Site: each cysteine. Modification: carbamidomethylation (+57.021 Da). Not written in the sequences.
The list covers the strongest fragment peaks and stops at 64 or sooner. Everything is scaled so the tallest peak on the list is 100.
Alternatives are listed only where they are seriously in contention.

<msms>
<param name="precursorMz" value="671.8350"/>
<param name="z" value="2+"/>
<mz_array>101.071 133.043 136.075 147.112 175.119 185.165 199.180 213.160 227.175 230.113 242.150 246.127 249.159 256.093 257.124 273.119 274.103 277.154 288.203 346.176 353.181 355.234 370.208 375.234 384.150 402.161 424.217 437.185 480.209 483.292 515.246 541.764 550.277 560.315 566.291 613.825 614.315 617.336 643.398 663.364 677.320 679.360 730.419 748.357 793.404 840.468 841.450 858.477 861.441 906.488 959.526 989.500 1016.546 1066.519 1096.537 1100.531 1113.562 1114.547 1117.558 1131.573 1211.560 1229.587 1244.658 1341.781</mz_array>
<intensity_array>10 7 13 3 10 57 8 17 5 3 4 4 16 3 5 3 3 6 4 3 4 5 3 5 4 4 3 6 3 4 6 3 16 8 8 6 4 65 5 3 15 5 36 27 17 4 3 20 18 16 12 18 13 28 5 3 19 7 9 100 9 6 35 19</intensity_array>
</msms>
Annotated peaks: 133.04 imm C(cam) | 136.08 imm Y | 147.11 y_1 | 249.16 a_2 | 277.15 b_2 | 437.19 b_3 | 679.36 y_7 | 793.40 y_8 | 906.49 y_9 | 1066.52 y_10 | 1211.56 y_11-H2O | 1229.59 y_11
Interpretation: IYCLNSSTGSIK
Estimated confidence: 0.99
Chemical formula: C57H95N15O20S
Bond coverage: 6 of 11
Precursor neutral mass: 1341.655 Da

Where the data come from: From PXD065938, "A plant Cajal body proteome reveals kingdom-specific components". Source organism: Nicotiana benthamiana. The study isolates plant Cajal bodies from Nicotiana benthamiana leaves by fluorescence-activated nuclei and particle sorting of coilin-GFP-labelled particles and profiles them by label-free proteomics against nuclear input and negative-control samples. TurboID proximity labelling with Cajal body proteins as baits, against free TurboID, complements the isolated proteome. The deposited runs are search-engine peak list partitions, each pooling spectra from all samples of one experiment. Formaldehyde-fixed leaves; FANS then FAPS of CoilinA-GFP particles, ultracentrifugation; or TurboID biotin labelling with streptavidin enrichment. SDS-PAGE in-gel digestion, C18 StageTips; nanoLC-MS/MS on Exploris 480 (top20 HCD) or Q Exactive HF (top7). Conditions of this sample: material: leaf nuclear fractions and isolated Cajal bodies; extract: fluorescence-activated sorted nuclei and particles, crosslink reversed; method: label-free, Orbitrap Exploris 480, top20 HCD; pooled peak list. The peptides come from proteins digested with trypsin. Fragment peaks have been charge-reduced to 1+ wherever their charge could be determined.